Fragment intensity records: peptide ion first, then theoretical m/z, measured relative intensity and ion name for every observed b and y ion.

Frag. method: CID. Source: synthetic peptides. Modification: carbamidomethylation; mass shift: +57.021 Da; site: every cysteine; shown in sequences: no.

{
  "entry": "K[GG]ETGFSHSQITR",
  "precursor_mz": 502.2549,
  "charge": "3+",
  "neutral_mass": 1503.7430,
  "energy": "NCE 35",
  "peaks": {"175.119": [5, "y1"], "186.598": [2, "b2(2+)"], "195.129": [1, "y3(2+)"], "259.158": [2, "y4(2+)"], "276.167": [6, "y2"], "302.674": [3, "y5(2+)"], "371.204": [10, "y6(2+)"], "372.188": [25, "b2"], "389.251": [13, "y3"], "414.720": [16, "y7(2+)"], "451.212": [18, "b7(2+)"], "473.235": [11, "b3"], "488.254": [8, "y8(2+)"], "494.728": [7, "b8(2+)"], "516.765": [12, "y9(2+)"], "517.309": [25, "y4"], "530.257": [4, "b4"], "558.757": [25, "b9(2+)"], "567.289": [100, "y10(2+)"], "604.341": [48, "y5"], "615.299": [8, "b10(2+)"], "631.810": [17, "y11(2+)"], "665.823": [7, "b11(2+)"], "677.325": [6, "b5"], "741.400": [6, "y6"], "764.357": [7, "b6"], "828.432": [3, "y7"]}
}

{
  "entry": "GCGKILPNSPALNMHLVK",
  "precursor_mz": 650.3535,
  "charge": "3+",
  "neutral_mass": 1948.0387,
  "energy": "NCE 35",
  "peaks": {"218.059": [2, "b2"], "246.181": [4, "y2"], "258.634": [3, "b5(2+)"], "275.081": [2, "b3"], "314.186": [2, "y5(2+)"], "315.176": [2, "b6(2+)"], "359.265": [9, "y3"], "363.702": [1, "b7(2+)"], "371.207": [1, "y6(2+)"], "403.176": [3, "b4"], "420.723": [5, "b8(2+)"], "427.749": [7, "y7(2+)"], "463.268": [3, "y8(2+)"], "464.239": [13, "b9(2+)"], "496.324": [9, "y4"], "511.794": [100, "y9(2+)"], "512.766": [17, "b10(2+)"], "516.260": [12, "b5"], "548.284": [15, "b11(2+)"], "555.310": [17, "y10(2+)"], "604.826": [11, "b12(2+)"], "612.332": [9, "y11(2+)"], "627.365": [19, "y5"], "629.344": [52, "b6"], "660.858": [21, "y12(2+)"], "661.848": [9, "b13(2+)"], "717.400": [11, "y13(2+)"], "726.397": [9, "b7"], "727.368": [4, "b14(2+)"], "741.408": [21, "y6"], "773.942": [17, "y14(2+)"], "795.898": [13, "b15(2+)"], "837.990": [13, "y15(2+)"], "840.440": [22, "b8"], "852.440": [26, "b16(2+)"], "854.492": [19, "y7"], "866.501": [20, "y16(2+)"], "901.974": [25, "b17(2+)"], "925.529": [18, "y8"], "927.472": [30, "b9"], "946.516": [3, "y17(2+)"], "1022.582": [32, "y9"], "1024.524": [8, "b10"], "1095.562": [5, "b11"], "1109.614": [4, "y10"]}
}

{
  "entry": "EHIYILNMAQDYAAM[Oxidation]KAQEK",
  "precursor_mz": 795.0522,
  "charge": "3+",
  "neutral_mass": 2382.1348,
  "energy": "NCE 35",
  "peaks": {"267.109": [7, "b2"], "276.155": [1, "y2"], "380.193": [12, "b3"], "404.214": [2, "y3"], "411.213": [1, "y7(2+)"], "475.251": [2, "y4"], "528.263": [5, "y9(2+)"], "543.256": [4, "b4"], "603.346": [2, "y5"], "649.806": [2, "y11(2+)"], "656.340": [5, "b5"], "664.819": [2, "b11(2+)"], "685.324": [4, "y12(2+)"], "750.381": [5, "y6"], "769.424": [4, "b6"], "807.866": [24, "y14(2+)"], "817.388": [1, "b14(2+)"], "821.419": [2, "y7"], "864.408": [64, "y15(2+)"], "883.467": [1, "b7"], "892.456": [4, "y8"], "920.950": [41, "y16(2+)"], "954.953": [5, "b16(2+)"], "990.471": [4, "b17(2+)"], "1002.482": [100, "y17(2+)"], "1014.508": [1, "b8"], "1054.501": [1, "b18(2+)"], "1055.519": [3, "y9"], "1059.024": [68, "y18(2+)"], "1119.022": [1, "b19(2+)"], "1170.546": [2, "y10"]}
}

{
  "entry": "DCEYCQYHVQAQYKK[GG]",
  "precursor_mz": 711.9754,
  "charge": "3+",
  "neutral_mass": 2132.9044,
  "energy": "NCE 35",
  "peaks": {"261.156": [2, "y1"], "276.065": [9, "b2"], "389.251": [2, "y2"], "405.107": [11, "b3"], "489.772": [2, "y7(2+)"], "552.314": [4, "y3"], "558.301": [15, "y8(2+)"], "568.171": [7, "b4"], "628.229": [2, "b9(2+)"], "639.833": [18, "y9(2+)"], "680.373": [4, "y4"], "692.258": [4, "b10(2+)"], "727.777": [2, "b11(2+)"], "728.201": [3, "b5"], "751.410": [7, "y5"], "783.878": [67, "y11(2+)"], "791.806": [2, "b12(2+)"], "856.260": [4, "b6"], "865.409": [100, "y12(2+)"], "873.338": [3, "b13(2+)"], "879.468": [3, "y6"], "929.931": [98, "y13(2+)"], "937.385": [1, "b14(2+)"], "978.537": [2, "y7"], "1019.323": [2, "b7"]}
}

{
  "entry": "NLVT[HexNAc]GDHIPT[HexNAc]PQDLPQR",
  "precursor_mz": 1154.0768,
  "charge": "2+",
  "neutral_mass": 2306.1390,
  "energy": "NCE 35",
  "peaks": {"400.230": [7, "y3"], "513.314": [47, "y4"], "628.341": [2, "y5"], "752.891": [2, "y11(2+)"], "853.453": [21, "y7"], "940.437": [4, "b7"], "954.465": [1, "b14(2+)"], "990.979": [2, "y14(2+)"], "1040.513": [2, "y15(2+)"], "1254.632": [100, "y9"], "1367.717": [8, "y10"], "1454.701": [4, "b10"], "1504.775": [9, "y11"], "1676.824": [2, "y13"], "1794.839": [10, "b13"], "1907.923": [1, "b14"]}
}

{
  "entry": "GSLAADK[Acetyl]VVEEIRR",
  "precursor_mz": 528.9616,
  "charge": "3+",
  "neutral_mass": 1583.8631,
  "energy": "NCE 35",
  "peaks": {"258.145": [5, "b3"], "329.182": [7, "b4"], "351.698": [1, "y5(2+)"], "400.219": [3, "b5"], "401.233": [2, "y6(2+)"], "450.767": [1, "y7(2+)"], "535.819": [2, "y8(2+)"], "593.333": [18, "y9(2+)"], "628.852": [67, "y10(2+)"], "664.370": [100, "y11(2+)"], "720.912": [26, "y12(2+)"]}
}

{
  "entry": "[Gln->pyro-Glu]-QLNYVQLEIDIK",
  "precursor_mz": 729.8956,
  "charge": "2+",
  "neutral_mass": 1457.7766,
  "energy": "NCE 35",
  "peaks": {"225.123": [3, "b2"], "260.197": [13, "y2"], "339.166": [25, "b3"], "365.721": [1, "y6(2+)"], "375.224": [29, "y3"], "429.750": [1, "y7(2+)"], "488.308": [37, "y4"], "502.230": [58, "b4"], "560.816": [2, "y9(2+)"], "601.298": [96, "b5"], "617.350": [70, "y5"], "674.380": [2, "y11(2+)"], "842.441": [47, "b7"], "858.493": [100, "y7"], "957.562": [63, "y8"], "971.483": [30, "b8"], "1084.567": [31, "b9"], "1120.625": [5, "y9"], "1199.594": [7, "b10"], "1312.678": [21, "b11"]}
}

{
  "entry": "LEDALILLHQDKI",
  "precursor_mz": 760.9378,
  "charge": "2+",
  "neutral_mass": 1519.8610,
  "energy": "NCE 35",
  "peaks": {"243.134": [4, "b2"], "260.197": [6, "y2"], "358.161": [10, "b3"], "375.224": [3, "y3"], "429.198": [13, "b4"], "490.300": [4, "y8(2+)"], "503.282": [15, "y4"], "509.800": [4, "b9(2+)"], "542.282": [27, "b5"], "546.842": [1, "y9(2+)"], "573.830": [2, "b10(2+)"], "582.361": [15, "y10(2+)"], "631.343": [8, "b11(2+)"], "640.341": [100, "y5"], "655.366": [31, "b6"], "695.390": [34, "b12(2+)"], "704.396": [43, "y12(2+)"], "753.425": [17, "y6"], "768.450": [12, "b7"], "866.509": [67, "y7"], "881.534": [17, "b8"], "979.594": [47, "y8"], "1018.593": [29, "b9"], "1092.678": [13, "y9"], "1146.652": [12, "b10"], "1163.715": [4, "y10"], "1261.679": [30, "b11"], "1278.742": [6, "y11"], "1389.774": [2, "b12"]}
}

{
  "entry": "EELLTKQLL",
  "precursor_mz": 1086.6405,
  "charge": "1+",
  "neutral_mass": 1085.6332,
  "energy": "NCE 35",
  "peaks": {"372.177": [6, "b3"], "373.245": [1, "y3"], "485.261": [6, "b4"], "501.340": [15, "y4"], "586.308": [14, "b5"], "602.387": [19, "y5"], "714.403": [13, "b6"], "715.471": [9, "y6"], "828.555": [16, "y7"], "842.462": [68, "b7"], "955.546": [100, "b8"], "957.598": [6, "y8"]}
}

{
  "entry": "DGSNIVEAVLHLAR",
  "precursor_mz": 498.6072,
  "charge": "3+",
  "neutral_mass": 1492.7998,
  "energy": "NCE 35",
  "peaks": {"173.056": [3, "b2"], "175.119": [2, "y1"], "246.156": [1, "y2"], "248.653": [3, "y4(2+)"], "260.088": [4, "b3"], "305.195": [3, "y5(2+)"], "354.729": [4, "y6(2+)"], "359.240": [4, "y3"], "374.131": [3, "b4"], "390.248": [9, "y7(2+)"], "454.769": [32, "y8(2+)"], "487.215": [100, "b5"], "504.303": [19, "y9(2+)"], "560.846": [31, "y10(2+)"], "568.291": [2, "b11(2+)"], "586.283": [1, "b6"], "609.383": [11, "y5"], "617.867": [38, "y11(2+)"], "661.383": [30, "y12(2+)"], "689.894": [2, "y13(2+)"], "708.452": [3, "y6"], "779.489": [5, "y7"]}
}

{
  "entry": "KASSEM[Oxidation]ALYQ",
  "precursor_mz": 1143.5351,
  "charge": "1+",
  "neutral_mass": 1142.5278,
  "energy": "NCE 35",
  "peaks": {"503.246": [4, "b5"], "641.296": [1, "y5"], "650.281": [4, "b6"], "721.319": [9, "b7"], "770.339": [37, "y6"], "834.403": [45, "b8"], "944.403": [2, "y8"], "997.466": [100, "b9"], "1015.440": [5, "y9"]}
}

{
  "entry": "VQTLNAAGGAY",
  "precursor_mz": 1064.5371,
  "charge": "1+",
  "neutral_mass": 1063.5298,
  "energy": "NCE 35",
  "peaks": {"438.198": [3, "y5"], "442.266": [3, "b4"], "509.235": [5, "y6"], "556.309": [4, "b5"], "623.278": [12, "y7"], "627.346": [12, "b6"], "698.383": [23, "b7"], "736.362": [8, "y8"], "755.405": [14, "b8"], "812.426": [18, "b9"], "837.410": [18, "y9"], "883.463": [100, "b10"], "965.469": [1, "y10"]}
}

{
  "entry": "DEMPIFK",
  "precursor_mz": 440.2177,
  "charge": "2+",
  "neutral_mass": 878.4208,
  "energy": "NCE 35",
  "peaks": {"147.113": [2, "y1"], "245.077": [54, "b2"], "294.181": [4, "y2"], "318.183": [1, "y5(2+)"], "376.117": [13, "b3"], "504.318": [50, "y4"], "586.254": [2, "b5"], "635.359": [100, "y5"], "733.323": [5, "b6"]}
}